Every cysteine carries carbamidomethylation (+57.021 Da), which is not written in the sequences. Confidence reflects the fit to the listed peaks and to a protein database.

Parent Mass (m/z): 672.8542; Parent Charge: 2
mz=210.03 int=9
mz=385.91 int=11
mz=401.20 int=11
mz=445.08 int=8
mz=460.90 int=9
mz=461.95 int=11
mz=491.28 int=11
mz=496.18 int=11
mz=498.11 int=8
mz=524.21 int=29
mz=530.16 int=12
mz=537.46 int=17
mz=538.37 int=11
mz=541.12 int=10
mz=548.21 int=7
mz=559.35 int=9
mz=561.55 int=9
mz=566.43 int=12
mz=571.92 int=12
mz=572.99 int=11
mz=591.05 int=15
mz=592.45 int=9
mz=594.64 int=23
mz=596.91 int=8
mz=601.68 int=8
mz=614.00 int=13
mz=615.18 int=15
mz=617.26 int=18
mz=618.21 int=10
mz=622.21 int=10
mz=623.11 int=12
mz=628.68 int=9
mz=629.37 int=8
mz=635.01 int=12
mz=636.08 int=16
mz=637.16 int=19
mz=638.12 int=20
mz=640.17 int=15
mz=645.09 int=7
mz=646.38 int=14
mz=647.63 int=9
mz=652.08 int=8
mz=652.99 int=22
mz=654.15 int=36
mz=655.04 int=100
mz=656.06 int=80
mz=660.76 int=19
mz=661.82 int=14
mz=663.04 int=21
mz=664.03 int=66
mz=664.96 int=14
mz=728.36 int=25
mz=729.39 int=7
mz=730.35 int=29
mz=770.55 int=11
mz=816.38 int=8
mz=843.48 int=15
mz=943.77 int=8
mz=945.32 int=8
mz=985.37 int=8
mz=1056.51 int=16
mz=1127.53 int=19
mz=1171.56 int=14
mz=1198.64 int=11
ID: GVTDELIQEAAAK 99%
Mods: none
Monoisotopic mass: 1343.6933 Da
Precursor mass error: +0.4 ppm
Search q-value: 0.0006
Measured neutral mass: 1343.694 Da
Residues whose order the peaks leave open: G1-E5, Q8-E9
Peak identities:
- b6, 615.18
- y6, 617.26
- precursor-H2O++, 664.03
- b7, 728.36
- b7 iso1, 729.39
- y7, 730.35
- y8, 843.48
- b9, 985.37
- b10, 1056.51
- b11, 1127.53
- y11-NH3, 1171.56
- b12, 1198.64

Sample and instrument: Cleaved with trypsin. The experiment used CID for fragmentation. The fragment scans are low resolution (about ±0.5 m/z).